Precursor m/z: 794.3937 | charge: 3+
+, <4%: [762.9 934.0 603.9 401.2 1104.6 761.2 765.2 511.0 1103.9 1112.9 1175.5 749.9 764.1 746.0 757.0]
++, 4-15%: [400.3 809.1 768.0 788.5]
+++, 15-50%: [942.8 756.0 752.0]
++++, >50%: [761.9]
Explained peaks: {"y3": 400.3, "y14++": 768.0, "b15++": 809.1, "b18-H3PO4++": 942.8, "precursor-H3PO4+++": 761.9, "precursor-H2O+++": 788.5, "y3 13C": 401.2}
Match: [TMT6plex]-TVVSSGSAAGEGEVRPST[Phospho]PQR
Posterior probability: 0.75
Could also be: [TMT6plex]-TVVSSGSAAGEGEVRPS[Phospho]TPQR - 0.15
The site of the modification is ambiguous.
Source protein: XK-related protein 4 (Xkr4, Q5GH67)
Position in protein: 191-211
Protein's organism: Mus musculus
Measured neutral mass: 2380.159 Da

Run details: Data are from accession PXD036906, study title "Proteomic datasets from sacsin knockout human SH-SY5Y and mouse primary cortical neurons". The sample originates from Mus musculus. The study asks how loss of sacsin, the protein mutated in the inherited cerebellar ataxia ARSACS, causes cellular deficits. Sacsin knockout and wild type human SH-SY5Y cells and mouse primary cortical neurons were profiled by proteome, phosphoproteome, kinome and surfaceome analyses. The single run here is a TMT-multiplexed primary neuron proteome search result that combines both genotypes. Proteins were cut into peptides with trypsin. The fragments were produced by CID. Low-resolution MS/MS; allow 0.5 m/z on fragment masses.